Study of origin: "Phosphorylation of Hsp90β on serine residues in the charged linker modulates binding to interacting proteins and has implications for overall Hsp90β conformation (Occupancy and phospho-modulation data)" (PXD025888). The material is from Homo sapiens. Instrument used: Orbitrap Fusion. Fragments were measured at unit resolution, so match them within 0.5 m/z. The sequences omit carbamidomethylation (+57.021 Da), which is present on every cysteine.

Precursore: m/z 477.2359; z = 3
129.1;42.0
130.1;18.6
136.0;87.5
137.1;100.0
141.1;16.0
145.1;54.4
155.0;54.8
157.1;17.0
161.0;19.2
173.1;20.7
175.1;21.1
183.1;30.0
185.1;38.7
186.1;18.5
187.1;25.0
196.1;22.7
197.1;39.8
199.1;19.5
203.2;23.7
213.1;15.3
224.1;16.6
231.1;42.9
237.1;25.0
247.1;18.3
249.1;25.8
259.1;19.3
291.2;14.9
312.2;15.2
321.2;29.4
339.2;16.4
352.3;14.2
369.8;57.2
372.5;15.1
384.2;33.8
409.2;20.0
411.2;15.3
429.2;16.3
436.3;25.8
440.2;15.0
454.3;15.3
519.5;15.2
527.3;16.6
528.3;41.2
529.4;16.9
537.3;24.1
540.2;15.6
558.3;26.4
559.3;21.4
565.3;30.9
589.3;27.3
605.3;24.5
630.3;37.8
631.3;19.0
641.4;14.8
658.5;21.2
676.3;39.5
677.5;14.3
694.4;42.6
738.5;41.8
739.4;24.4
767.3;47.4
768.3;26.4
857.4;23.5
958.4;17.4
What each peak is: y1 155.0 | y2 321.2 | y3 436.3 | y4 565.3 | y5 694.4 | y6 857.4 | y6++ 429.2 | y7 958.4 | y1-H2O 137.1 | b2-H2O 224.1 | imm(Y) 136.0
Best match: QLTETYEEDR(+10.01)K(+8.01) (confidence 0.99)
Elemental formula: C47[13C]12H94N10[15N]6O24
Precursor mass error: +0.5 ppm
Cleavages seen: 7 of 10
From protein: Progesterone-induced-blocking factor 1 (PIBF1, Q8WXW3)
Residues: 221-231
Organism: Homo sapiens